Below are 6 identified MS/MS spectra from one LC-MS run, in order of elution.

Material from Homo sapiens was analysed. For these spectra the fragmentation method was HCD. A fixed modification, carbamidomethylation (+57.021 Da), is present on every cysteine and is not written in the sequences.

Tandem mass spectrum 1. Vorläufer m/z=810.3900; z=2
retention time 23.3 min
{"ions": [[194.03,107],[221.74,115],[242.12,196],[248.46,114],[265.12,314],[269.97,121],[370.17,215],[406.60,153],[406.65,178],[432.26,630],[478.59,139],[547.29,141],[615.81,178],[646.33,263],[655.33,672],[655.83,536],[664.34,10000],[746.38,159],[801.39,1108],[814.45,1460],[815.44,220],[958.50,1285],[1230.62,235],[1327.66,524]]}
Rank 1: EYPGSQGSPAVDKER
Match probability: 0.90
Other contenders: none close
Precursor error: +4.2 ppm
Fragment ions: 664.34 (y(13)++), 814.45 (y(7)+), 958.50 (y(9)+), 801.39 (prec-H2O++), 655.33 (y(13)-H2O++), 432.26 (y(3)+), 655.83 (y(13)-NH3++), 1327.66 (y(13)+), 265.12 (a(2)+), 1230.62 (y(12)+), 370.17 (int(PGSQ)), 242.12 (int(PGS)), 615.81 (y(12)++), 547.29 (y(4)+)

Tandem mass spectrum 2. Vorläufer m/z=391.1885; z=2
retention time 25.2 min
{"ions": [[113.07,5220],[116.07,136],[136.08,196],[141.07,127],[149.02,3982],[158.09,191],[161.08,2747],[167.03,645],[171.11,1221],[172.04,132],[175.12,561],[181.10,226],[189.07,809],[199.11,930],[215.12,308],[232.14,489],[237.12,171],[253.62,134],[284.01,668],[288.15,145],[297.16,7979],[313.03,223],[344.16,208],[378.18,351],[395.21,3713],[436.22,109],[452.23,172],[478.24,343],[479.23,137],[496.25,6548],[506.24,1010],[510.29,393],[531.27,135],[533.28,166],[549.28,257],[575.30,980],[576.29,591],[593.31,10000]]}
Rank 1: GMPTYGR
Match probability: 0.99
Other contenders: none close
Precursor error: +4.6 ppm
Fragment ions: 593.31 (y(5)+), 297.16 (y(5)++), 496.25 (y(4)+), 395.21 (y(3)+), 161.08 (a(2)+), 171.11 (int(PT-CO)), 575.30 (y(5)-H2O+), 199.11 (int(PT)), 189.07 (b(2)+), 576.29 (y(5)-NH3+), 175.12 (y(1)+), 232.14 (y(2)+), 378.18 (y(3)-NH3+), 478.24 (y(4)-H2O+), 215.12 (y(2)-NH3+), 181.10 (int(PT-H2O)), 136.08 (immonium Y), 158.09 (y(1)-NH3+), 288.15 (y(5)-H2O++), 479.23 (y(4)-NH3+)

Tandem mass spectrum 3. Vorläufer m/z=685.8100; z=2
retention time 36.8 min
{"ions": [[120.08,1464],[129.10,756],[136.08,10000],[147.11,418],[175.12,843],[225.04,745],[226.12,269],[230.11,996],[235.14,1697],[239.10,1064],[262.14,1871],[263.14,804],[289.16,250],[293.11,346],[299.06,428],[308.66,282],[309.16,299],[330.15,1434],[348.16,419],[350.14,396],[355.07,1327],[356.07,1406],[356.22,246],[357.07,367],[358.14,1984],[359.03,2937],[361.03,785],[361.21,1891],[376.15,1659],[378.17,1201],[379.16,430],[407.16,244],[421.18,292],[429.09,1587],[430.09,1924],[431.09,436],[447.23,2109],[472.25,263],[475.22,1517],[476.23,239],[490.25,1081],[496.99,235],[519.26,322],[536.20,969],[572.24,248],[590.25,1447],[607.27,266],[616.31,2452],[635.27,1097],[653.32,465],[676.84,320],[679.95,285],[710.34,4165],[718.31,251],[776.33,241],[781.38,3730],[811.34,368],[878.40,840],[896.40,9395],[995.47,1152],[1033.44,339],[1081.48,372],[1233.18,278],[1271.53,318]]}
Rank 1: (pyro)-QTYVDAGYEVDK
Match probability: 0.90
Other contenders: none close
Precursor error: +1.2 ppm
Fragment ions: 136.08 (immonium Y), 896.40 (y(8)+), 710.34 (y(6)+), 781.38 (y(7)+), 447.23 (a(4)+), 358.14 (b(3)-H2O+), 361.21 (y(3)+), 262.14 (y(2)+), 235.14 (int(YV-CO)), 376.15 (b(3)+), 475.22 (b(4)+), 590.25 (b(5)+), 378.17 (int(YVD)), 995.47 (y(9)+), 490.25 (y(4)+), 878.40 (y(8)-H2O+), 263.14 (int(YV)), 129.10 (y(1)-H2O+), 653.32 (y(5)+), 348.16 (a(3)+), 147.11 (y(1)+), 350.14 (int(GYE)), 293.11 (int(YE)), 421.18 (int(AGYE)), 472.25 (y(4)-H2O+), 718.31 (b(7)+), 572.24 (b(5)-H2O+), 407.16 (int(DAGY))

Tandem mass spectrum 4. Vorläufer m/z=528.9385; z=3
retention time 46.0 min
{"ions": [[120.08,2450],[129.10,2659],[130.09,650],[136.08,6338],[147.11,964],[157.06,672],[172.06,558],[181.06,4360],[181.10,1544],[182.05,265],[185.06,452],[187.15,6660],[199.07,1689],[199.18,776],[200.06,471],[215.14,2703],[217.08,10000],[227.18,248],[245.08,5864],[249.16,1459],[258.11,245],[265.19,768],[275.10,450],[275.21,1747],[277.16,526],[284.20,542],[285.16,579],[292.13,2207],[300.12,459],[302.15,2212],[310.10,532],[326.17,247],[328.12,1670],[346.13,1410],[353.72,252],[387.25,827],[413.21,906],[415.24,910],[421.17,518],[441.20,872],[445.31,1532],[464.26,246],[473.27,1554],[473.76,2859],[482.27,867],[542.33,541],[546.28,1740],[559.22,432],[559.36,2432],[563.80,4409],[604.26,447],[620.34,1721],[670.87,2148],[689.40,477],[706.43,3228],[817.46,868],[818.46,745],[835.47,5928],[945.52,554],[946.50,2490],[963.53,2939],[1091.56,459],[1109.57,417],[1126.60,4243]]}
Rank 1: DETLYQEFNGLKK
Match probability: 0.99
Other contenders: none close
Precursor error: +6.6 ppm
Fragment ions: 217.08 (a(2)+), 187.15 (int(TL-CO)), 136.08 (immonium Y), 835.47 (y(7)+), 245.08 (b(2)+), 563.80 (y(9)++), 1126.60 (y(9)+), 706.43 (y(6)+), 963.53 (y(8)+), 473.76 (y(8)-NH3++), 215.14 (int(TL)), 129.10 (y(1)-H2O+), 946.50 (y(8)-NH3+), 120.08 (immonium F), 559.36 (y(5)+), 292.13 (int(YQ)), 670.87 (y(11)++), 275.21 (y(2)+), 620.34 (y(10)++), 328.12 (b(3)-H2O+), 473.27 (y(8)-H2O++), 445.31 (y(4)+), 249.16 (int(LY-CO)), 346.13 (b(3)+), 147.11 (y(1)+), 441.20 (b(4)-H2O+), 817.46 (y(7)-H2O+), 482.27 (y(8)++), 130.09 (y(1)-NH3+), 285.16 (int(NGL)), 945.52 (y(8)-H2O+), 542.33 (y(5)-NH3+), 277.16 (int(LY)), 421.17 (int(YQE)), 689.40 (y(6)-NH3+), 604.26 (b(5)-H2O+), 1109.57 (y(9)-NH3+), 353.72 (y(6)++), 258.11 (int(QE))

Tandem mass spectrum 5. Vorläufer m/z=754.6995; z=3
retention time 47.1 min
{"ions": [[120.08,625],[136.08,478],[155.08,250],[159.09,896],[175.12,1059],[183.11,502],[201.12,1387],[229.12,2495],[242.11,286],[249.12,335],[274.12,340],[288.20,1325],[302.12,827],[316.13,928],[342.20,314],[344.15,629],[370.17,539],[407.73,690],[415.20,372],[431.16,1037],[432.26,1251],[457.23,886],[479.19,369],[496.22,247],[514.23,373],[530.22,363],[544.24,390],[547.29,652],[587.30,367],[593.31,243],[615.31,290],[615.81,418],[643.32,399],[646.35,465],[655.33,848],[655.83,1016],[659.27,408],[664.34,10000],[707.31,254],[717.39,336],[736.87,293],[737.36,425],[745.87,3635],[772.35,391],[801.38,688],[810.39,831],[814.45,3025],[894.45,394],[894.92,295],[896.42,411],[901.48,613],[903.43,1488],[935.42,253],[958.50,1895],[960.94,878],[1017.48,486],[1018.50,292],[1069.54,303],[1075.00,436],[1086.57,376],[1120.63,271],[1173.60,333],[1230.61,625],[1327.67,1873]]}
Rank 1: LDLDWEYPGSQGSPAVDKER
Match probability: 0.99
Other contenders: none close
Precursor error: +7.3 ppm
Fragment ions: 664.34 (y(13)++), 745.87 (y(14)++), 814.45 (y(7)+), 229.12 (b(2)+), 958.50 (y(9)+), 1327.67 (y(13)+), 903.43 (y(16)++), 201.12 (a(2)+), 432.26 (y(3)+), 175.12 (y(1)+), 431.16 (int(DWE)), 655.83 (y(13)-NH3++), 316.13 (int(WE)), 159.09 (immonium W), 457.23 (b(4)+), 960.94 (y(17)++), 655.33 (y(13)-H2O++), 810.39 (y(15)++), 302.12 (int(DW)), 407.73 (y(7)++), 801.38 (y(15)-H2O++), 547.29 (y(4)+), 344.15 (int(DLD)), 1230.61 (y(12)+), 901.48 (y(8)+), 370.17 (int(PGSQ)), 1017.48 (y(18)++), 136.08 (immonium Y), 646.35 (y(5)+), 1075.00 (y(19)++), 737.36 (y(14)-NH3++), 615.81 (y(12)++), 643.32 (b(5)+), 772.35 (b(6)+), 544.24 (int(LDWE)), 514.23 (int(PGSQGS)), 415.20 (int(LDW)), 479.19 (int(WEY)), 587.30 (y(11)++), 530.22 (int(DLDW)), 274.12 (int(DW-CO)), 717.39 (y(6)+), 1173.60 (y(11)+), 342.20 (b(3)+), 1069.54 (y(10)-NH3+), 894.92 (y(16)-NH3++), 736.87 (y(14)-H2O++), 615.31 (a(5)+), 242.11 (int(PGS)), 935.42 (b(7)+), 155.08 (int(PG))

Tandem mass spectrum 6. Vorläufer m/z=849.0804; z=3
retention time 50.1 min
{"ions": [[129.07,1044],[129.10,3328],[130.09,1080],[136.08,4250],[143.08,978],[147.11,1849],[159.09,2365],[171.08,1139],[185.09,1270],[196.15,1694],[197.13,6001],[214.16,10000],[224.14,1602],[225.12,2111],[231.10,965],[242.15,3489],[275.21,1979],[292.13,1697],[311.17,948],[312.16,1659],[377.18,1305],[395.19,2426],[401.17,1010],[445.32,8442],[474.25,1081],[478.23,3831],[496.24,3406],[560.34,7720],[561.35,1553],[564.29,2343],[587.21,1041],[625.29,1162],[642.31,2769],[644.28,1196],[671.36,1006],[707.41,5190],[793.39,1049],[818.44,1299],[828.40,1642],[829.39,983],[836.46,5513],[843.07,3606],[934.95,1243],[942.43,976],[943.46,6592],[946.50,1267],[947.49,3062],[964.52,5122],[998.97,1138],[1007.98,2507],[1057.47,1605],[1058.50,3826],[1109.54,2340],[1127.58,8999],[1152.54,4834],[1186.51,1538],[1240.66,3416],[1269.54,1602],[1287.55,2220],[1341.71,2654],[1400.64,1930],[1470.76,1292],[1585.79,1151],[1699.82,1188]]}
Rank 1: QLSTTEWNDETLYQEFN(deam)GLKK
Match probability: 0.99
Other contenders: none close
Precursor error: +6.8 ppm
Fragment ions: 214.16 (a(2)+), 1127.58 (y(9)+), 445.32 (y(4)+), 560.34 (y(5)+), 943.46 (y(15)++), 836.46 (y(7)+), 707.41 (y(6)+), 964.52 (y(8)+), 1152.54 (y(19)++), 136.08 (immonium Y), 1058.50 (y(17)++), 843.07 (prec-H2O+++), 242.15 (b(2)+), 1240.66 (y(10)+), 129.10 (y(1)-H2O+), 947.49 (y(8)-NH3+), 642.31 (b(6)-H2O+), 1341.71 (y(11)+), 1007.98 (y(16)++), 159.09 (immonium W), 564.29 (y(9)++), 1287.55 (b(11)-H2O+), 225.12 (b(2)-NH3+), 275.21 (y(2)+), 1400.64 (b(12)-H2O+), 147.11 (y(1)+), 292.13 (int(YQ)), 312.16 (b(3)-NH3+), 828.40 (b(7)-H2O+), 1057.47 (b(9)-H2O+), 224.14 (b(2)-H2O+), 1186.51 (b(10)-H2O+), 818.44 (y(7)-H2O+), 1470.76 (y(12)+), 946.50 (y(8)-H2O+), 934.95 (y(15)-NH3++), 1699.82 (y(14)+), 1585.79 (y(13)+), 998.97 (y(16)-H2O++), 474.25 (y(8)-NH3++), 130.09 (y(1)-NH3+), 793.39 (y(13)++), 671.36 (y(11)++), 942.43 (b(8)-H2O+), 231.10 (int(TE)), 311.17 (b(3)-H2O+)